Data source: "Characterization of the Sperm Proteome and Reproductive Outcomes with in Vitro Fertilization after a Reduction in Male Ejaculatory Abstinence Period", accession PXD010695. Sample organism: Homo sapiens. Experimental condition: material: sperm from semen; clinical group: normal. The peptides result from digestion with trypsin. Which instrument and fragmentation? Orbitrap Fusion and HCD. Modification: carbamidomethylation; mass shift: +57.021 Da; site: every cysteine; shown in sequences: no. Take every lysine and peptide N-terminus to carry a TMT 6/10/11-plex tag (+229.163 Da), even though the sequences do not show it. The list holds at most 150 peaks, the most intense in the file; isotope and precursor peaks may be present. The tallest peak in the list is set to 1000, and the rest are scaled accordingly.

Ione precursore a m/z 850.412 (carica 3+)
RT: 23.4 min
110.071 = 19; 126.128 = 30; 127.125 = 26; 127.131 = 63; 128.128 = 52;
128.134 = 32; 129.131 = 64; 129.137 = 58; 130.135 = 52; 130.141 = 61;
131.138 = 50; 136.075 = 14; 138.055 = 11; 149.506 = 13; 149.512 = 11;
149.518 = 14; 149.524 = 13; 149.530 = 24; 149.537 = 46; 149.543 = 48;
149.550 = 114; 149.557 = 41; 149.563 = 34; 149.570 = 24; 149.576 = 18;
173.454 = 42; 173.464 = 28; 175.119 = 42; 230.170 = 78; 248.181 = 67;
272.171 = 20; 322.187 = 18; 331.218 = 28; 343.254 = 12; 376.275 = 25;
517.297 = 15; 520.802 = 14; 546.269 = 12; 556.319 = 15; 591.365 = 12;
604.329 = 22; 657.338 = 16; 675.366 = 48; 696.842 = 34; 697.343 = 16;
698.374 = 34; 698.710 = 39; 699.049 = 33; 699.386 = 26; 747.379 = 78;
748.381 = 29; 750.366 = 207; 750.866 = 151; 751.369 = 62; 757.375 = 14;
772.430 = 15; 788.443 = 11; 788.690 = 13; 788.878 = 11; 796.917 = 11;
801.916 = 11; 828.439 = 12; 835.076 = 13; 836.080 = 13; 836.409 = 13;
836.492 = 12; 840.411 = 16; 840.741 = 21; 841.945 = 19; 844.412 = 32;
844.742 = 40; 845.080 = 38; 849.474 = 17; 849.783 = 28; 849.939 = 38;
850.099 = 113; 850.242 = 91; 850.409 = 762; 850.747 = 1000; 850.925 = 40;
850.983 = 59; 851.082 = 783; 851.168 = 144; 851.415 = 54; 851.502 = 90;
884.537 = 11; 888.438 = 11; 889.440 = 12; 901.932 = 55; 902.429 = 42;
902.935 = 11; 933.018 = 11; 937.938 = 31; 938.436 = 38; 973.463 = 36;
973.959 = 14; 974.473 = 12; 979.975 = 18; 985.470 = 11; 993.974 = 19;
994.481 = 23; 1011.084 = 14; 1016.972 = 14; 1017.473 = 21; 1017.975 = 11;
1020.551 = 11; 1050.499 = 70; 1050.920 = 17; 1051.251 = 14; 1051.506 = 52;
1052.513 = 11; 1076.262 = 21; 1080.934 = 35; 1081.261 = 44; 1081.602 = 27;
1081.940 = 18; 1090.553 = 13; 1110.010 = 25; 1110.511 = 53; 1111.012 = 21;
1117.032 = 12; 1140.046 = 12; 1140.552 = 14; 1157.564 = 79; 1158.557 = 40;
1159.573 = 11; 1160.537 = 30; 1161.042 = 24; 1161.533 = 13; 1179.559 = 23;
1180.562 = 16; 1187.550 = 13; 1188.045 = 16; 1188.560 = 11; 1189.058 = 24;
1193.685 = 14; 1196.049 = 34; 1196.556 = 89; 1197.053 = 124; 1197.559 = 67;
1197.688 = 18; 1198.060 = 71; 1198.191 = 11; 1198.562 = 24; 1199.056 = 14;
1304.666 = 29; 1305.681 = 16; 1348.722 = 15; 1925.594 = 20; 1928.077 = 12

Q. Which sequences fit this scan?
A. TWSAPYDGERPSPEPSPFGSR
ID confidence: very high, 99%

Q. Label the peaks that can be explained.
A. 850.747 precursor(3+) 13C, 851.082 precursor(3+) 13C2, 850.409 precursor(3+), 750.366 y14(2+), 750.866 y14(2+) 13C, 1157.564 y11, 747.379 y7, 230.170 tag ion, 129.131 reporter ion, 127.131 reporter ion, 751.369 y14(2+) 13C2, 130.141 reporter ion, 129.137 reporter ion, 901.932 b14(2+), 851.415 precursor(3+) 13C3, 1110.511 y20(2+) 13C, 128.128 reporter ion, 130.135 reporter ion, 131.138 reporter ion, 675.366 b4, 175.119 y1, 902.429 b14(2+) 13C, 844.742 precursor-H2O(3+) 13C, 938.436 y17(2+) 13C, 845.080 precursor-H2O(3+) 13C2, 696.842 b10(2+), 844.412 precursor-H2O(3+), 128.134 reporter ion, 937.938 y17(2+), 126.128 reporter ion, 748.381 y7 13C, 331.218 b1, 127.125 reporter ion, 1110.010 y20(2+), 994.481 b16(2+) 13C, 1179.559 b20-NH3(2+), 604.329 b3, 1017.473 y19(2+) 13C, 1111.012 y20(2+) 13C2, 993.974 b16(2+), 657.338 y12(2+), 697.343 b10(2+) 13C, 517.297 b2, 136.075 imm Y, 1016.972 y19(2+), 546.269 y5-NH3, 902.935 b14(2+) 13C2, 788.878 b12(2+), 1017.975 y19(2+) 13C2

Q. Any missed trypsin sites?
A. No missed sites.

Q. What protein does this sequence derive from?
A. FHF complex subunit HOOK-interacting protein 1B (FHIP1B, Q8N612), residues 571 to 591.